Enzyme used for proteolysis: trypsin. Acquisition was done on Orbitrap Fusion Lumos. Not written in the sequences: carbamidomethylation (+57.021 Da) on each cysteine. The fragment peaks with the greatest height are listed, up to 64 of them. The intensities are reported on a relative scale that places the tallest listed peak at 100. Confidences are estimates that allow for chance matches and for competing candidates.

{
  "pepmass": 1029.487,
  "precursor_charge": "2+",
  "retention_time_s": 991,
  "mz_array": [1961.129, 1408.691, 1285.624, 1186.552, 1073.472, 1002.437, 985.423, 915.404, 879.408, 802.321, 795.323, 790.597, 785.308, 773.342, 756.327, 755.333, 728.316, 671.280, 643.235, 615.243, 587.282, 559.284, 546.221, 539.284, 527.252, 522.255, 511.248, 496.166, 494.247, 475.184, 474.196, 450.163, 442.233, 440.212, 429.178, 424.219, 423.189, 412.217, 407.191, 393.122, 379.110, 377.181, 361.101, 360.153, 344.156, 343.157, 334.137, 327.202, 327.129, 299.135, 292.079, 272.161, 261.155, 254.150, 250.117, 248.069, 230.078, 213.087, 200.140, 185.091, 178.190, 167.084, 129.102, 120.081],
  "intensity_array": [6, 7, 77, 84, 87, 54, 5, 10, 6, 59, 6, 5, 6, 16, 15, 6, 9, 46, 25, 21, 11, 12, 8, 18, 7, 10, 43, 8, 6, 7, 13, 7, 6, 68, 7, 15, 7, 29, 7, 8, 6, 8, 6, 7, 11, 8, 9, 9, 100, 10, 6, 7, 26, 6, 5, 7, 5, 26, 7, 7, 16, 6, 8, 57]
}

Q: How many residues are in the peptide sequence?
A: Number of residues: 18.

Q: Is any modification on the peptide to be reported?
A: No modifications to list.

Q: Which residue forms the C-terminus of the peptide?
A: K = lysine.

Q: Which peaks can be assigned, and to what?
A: y2 at 261.155; y3 at 424.219; y4 at 511.248; y5 at 671.280; y6 at 802.321; y7 at 915.404; y8 at 1002.437; y9 at 1073.472; y10 at 1186.552; y11 at 1285.624; b3 at 334.137; b5 at 546.221; b7 at 773.342; y1-H2O at 129.102; y3-NH3 at 407.191; b6-NH3 at 643.235; b7-H2O at 755.333; internal PD-CO at 185.091; internal PD at 213.087; internal DN at 230.078; internal CS at 248.069; internal IAS-H2O at 254.150; internal IAS at 272.161; internal MC at 292.079; internal PDN at 327.129; internal NIV at 327.202; internal DFP at 360.153; internal MCS-H2O at 361.101; internal MCS at 379.110; internal PDNI at 440.212; internal FPDN at 474.196; internal DFPD at 475.184; internal PDNIV at 539.284; imm(F) at 120.081

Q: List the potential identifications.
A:
#1 ADFPDNIVIASIMCSYNK (prob. 0.99)

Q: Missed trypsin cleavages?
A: None were missed.

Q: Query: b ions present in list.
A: b3, b5 and b7.

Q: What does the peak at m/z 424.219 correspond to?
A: The ion y3 gives the peak at m/z 424.219; it corresponds to the last 3 residues (YNK), charge 1+.